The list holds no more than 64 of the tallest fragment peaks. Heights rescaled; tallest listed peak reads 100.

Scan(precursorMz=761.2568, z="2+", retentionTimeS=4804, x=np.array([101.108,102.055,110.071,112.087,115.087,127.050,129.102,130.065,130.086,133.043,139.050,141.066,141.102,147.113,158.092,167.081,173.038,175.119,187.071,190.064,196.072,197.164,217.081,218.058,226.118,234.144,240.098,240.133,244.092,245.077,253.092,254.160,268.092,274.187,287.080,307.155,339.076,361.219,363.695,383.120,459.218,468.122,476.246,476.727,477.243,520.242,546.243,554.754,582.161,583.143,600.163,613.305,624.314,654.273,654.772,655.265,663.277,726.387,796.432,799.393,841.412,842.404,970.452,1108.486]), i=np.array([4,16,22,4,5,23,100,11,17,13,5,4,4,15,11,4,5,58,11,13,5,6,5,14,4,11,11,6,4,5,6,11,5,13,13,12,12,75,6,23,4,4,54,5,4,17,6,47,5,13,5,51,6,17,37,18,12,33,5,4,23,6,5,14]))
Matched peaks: 175.119 y1; 274.187 y2; 361.219 y3; 476.246 y4; 613.305 y5; 726.387 y6; 363.695 y6^2+; 841.412 y7; 970.452 y8; 218.058 b2; 158.092 y1-NH3; 459.218 y4-NH3; 476.727 y8-H2O^2+; 520.242 y9-H3PO4^2+; 287.080 b3-H3PO4; 133.043 a1; 190.064 a2; 217.081 internal ED-CO; 245.077 internal ED; 253.092 internal HD; 102.055 E immonium; 110.071 H immonium; 112.087 R-NH3 immonium
Peptide candidates:
1) C(+57.02)GS(+79.97)S(+79.97)EDLHDSVR, confident
PTMs: carbamidomethylation on C1, phosphorylation on S3 and phosphorylation on S4
Elemental formula: C52H86N18O29P2S
Precursor error: -0.9 ppm
Intensity explained: 47%
Backbone bonds with an ion: 9 of 11
From protein: Hepatoma-derived growth factor-related protein 2 (HDGFL2, Q7Z4V5)
Neutral mass: 1520.499 Da

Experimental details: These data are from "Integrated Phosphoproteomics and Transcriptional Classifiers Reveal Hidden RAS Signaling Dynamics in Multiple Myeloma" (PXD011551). Source organism: Homo sapiens. Experimental condition: health: multiple myeloma; strain: MM.1S; extract: phosphopeptide enrichment (Fe3+-IMAC). Proteins were proteolysed with trypsin. Run on Q Exactive Plus, fragmented with HCD.